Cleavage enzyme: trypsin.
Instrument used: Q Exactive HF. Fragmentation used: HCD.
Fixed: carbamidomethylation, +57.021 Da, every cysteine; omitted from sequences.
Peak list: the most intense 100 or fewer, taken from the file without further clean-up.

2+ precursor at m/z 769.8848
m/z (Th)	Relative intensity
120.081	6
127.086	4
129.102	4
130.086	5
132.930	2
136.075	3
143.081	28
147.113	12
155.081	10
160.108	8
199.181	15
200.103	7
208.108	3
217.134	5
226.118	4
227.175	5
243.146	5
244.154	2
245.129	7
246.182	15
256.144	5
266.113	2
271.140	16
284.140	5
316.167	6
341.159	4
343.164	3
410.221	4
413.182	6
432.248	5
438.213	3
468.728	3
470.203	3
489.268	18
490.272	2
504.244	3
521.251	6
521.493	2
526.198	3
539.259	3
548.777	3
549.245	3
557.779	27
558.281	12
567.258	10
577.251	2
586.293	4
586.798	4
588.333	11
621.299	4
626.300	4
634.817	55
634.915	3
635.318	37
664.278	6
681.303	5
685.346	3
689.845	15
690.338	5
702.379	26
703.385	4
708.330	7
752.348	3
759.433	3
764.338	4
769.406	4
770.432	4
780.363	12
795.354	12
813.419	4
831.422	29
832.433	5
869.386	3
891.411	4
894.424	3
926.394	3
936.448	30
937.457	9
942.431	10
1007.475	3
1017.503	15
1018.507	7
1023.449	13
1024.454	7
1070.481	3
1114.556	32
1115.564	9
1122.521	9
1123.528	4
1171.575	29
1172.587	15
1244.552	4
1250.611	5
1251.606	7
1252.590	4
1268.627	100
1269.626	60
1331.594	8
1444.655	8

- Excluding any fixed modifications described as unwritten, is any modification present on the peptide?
  No, none to report.

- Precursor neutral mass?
  Result 1537.755 Da; calc: (m/z − 1.00728) × 2.

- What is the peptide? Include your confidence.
  AAQPGPWENVGGEVK, very strong, 99%

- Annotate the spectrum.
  {"127.086": "internal PG-CO", "129.102": "y1-H2O+", "130.086": "y1-NH3+", "143.081": "b2+", "147.113": "y1+", "155.081": "internal PG", "200.103": "internal AQ", "226.118": "internal QP", "243.146": "a3+", "246.182": "y2+", "256.144": "internal PW-CO", "271.140": "b3+", "284.140": "internal PW", "341.159": "internal GPW", "343.164": "internal ENV", "413.182": "internal PWE", "432.248": "y4+", "438.213": "internal PGPW", "470.203": "internal GPWE", "489.268": "y5+", "490.272": "y5+ 13C", "548.777": "y10-H2O++", "557.779": "y10++", "558.281": "y10++ 13C", "567.258": "internal PGPWE", "586.293": "y11++", "586.798": "y11++ 13C", "588.333": "y6+", "626.300": "y12-NH3++", "634.817": "y12++", "635.318": "y12++ 13C", "681.303": "internal PGPWEN", "685.346": "y7-NH3+", "689.845": "y13-H2O++", "702.379": "y7+", "703.385": "y7+ 13C", "813.419": "y8-H2O+", "831.422": "y8+", "1017.503": "y9+", "1018.507": "y9+ 13C", "1114.556": "y10+", "1115.564": "y10+ 13C", "1171.575": "y11+", "1172.587": "y11+ 13C", "1250.611": "y12-H2O+", "1251.606": "y12-NH3+", "1268.627": "y12+", "1269.626": "y12+ 13C"}

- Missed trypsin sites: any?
  Missed cleavages: none.

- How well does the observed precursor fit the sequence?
  Theoretical m/z 769.8835; mass error +1.7 ppm.

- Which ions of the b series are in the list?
  b2 and b3.

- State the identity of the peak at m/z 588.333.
  Peak m/z 588.333 -> y6+: the last 6 residues (VGGEVK), charge 1+.